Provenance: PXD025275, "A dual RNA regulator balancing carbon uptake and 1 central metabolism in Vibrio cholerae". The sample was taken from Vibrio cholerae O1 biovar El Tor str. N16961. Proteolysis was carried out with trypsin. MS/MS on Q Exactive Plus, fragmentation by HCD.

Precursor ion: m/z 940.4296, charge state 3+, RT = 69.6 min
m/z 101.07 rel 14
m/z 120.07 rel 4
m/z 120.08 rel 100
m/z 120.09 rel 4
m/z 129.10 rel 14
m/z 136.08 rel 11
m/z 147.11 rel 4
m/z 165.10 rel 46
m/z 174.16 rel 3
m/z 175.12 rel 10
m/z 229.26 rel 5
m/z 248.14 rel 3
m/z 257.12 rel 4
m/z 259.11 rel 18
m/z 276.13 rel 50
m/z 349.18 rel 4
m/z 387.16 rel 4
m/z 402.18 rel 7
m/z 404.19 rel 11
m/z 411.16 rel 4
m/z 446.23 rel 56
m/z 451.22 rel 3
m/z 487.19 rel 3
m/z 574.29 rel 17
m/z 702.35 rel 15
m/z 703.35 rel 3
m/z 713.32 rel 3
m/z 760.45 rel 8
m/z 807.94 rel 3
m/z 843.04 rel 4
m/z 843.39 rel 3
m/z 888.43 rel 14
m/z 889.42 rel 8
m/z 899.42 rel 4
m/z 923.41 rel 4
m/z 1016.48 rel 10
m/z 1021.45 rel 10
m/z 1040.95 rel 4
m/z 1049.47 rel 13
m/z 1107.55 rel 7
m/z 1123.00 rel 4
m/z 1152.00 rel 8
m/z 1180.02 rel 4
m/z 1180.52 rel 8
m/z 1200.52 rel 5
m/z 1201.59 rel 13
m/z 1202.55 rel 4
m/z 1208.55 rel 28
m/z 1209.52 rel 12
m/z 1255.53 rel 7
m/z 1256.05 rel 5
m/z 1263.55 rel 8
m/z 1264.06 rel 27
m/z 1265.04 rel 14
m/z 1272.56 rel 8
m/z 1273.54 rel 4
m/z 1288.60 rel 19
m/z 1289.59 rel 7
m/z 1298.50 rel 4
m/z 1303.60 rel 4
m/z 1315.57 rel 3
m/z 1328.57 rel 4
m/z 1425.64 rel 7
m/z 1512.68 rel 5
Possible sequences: {"FQQGGGFGGSQQQSHSGQQWQQPSSR": "99%"}
Modified residues: none; Mass error: +4.0 ppm; Protein match: Co-chaperone protein DjlA (djlA, Q9KUR8); Species: Vibrio cholerae
Peak annotations: imm. Q at 101.07, imm. F at 120.08, y1 at 175.12, a2 at 248.14, int. QQ at 257.12, b2-NH3 at 259.11, b2 at 276.13, y3 at 349.18, b3-NH3 at 387.16, b3 at 404.19, y4 at 446.23, y5 at 574.29, y6 at 702.35, y7 at 888.43, b10 at 923.41, y8 at 1016.48, y19-NH3 2+ at 1040.95, y19 2+ at 1049.47, y20 2+ at 1123.00, y22 2+ at 1180.02, y22 2+ isotope at 1180.52, y10 at 1201.59, y23 2+ at 1208.55, y24-H2O 2+ at 1263.55, y24-NH3 2+ at 1264.06, y24 2+ at 1272.56, y11 at 1288.60, b13-H2O at 1289.59, y12 at 1425.64, y13 at 1512.68